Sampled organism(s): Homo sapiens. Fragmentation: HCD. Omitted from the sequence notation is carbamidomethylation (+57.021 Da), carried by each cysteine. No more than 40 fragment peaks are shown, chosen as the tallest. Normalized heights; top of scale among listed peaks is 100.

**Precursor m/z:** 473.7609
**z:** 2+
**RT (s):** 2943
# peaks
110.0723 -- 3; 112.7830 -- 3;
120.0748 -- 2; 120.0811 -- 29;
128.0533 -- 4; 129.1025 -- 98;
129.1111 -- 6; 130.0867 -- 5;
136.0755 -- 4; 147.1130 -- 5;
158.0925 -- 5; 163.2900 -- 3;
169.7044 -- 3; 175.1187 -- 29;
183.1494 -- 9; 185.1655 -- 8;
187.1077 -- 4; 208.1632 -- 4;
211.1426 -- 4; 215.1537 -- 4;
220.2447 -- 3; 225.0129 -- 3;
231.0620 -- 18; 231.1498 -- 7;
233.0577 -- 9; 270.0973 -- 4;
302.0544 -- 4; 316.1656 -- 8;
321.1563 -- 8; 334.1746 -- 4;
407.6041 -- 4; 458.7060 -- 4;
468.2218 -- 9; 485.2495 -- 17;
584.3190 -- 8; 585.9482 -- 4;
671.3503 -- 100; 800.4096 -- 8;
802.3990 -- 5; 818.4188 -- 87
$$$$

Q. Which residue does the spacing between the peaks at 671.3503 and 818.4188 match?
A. The two peaks differ by 147.0685; this matches phenylalanine (F), residue mass 147.0684.

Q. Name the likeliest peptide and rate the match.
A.
* KFSVFYR (almost certain)

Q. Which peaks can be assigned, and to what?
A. 120.0811 is F immonium, 136.0755 is Y immonium, 158.0925 is y1-NH3, 175.1187 is y1, 187.1077 is internal SV, 316.1656 is internal FSV-H2O, 321.1563 is y2-NH3, 334.1746 is internal FSV, 468.2218 is y3-NH3, 485.2495 is y3, 584.3190 is y4, 671.3503 is y5, 800.4096 is y6-H2O, 818.4188 is y6

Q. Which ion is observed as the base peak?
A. m/z 671.3503 is due to y5, that is, the last 5 residues (SVFYR), charge 1+.